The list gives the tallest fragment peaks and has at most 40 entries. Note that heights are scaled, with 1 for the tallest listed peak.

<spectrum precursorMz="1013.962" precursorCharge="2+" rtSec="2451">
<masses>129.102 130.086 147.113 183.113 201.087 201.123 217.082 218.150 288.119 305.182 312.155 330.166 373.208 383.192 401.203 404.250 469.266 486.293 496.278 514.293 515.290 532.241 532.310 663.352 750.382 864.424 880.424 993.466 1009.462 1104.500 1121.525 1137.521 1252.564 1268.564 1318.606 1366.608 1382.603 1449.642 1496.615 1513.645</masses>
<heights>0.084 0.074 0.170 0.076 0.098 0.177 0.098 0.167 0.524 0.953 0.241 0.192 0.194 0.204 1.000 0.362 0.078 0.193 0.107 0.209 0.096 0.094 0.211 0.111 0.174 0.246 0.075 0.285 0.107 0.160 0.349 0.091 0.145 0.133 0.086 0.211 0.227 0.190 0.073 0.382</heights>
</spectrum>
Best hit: ISEAIMNM[Oxidation]QENSMQVSAK
Confidence: 70%
Could also be: ISEAIM[Oxidation]NMQENSMQVSAK, 30%
Ions assigned (top candidate): 129.10 y1-H2O | 130.09 y1-NH3 | 147.11 y1 | 183.11 b2-H2O | 201.09 internal EA | 201.12 b2 | 217.08 internal SE | 218.15 y2 | 288.12 internal SEA | 305.18 y3 | 312.16 b3-H2O | 330.17 b3 | 373.21 a4 | 383.19 b4-H2O | 401.20 b4 | 404.25 y4 | 496.28 b5-H2O | 532.31 y5 | 663.35 y6 | 750.38 y7 | 864.42 y8 | 993.47 y9 | 1104.50 y10-NH3 | 1121.53 y10 | 1268.56 y11 | 1318.61 y12-CH4SO | 1382.60 y12 | 1449.64 y13-CH4SO | 1496.62 y13-NH3 | 1513.65 y13

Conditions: Taxon: Homo sapiens. Protein digestion was performed with trypsin. The fragmentation method was HCD.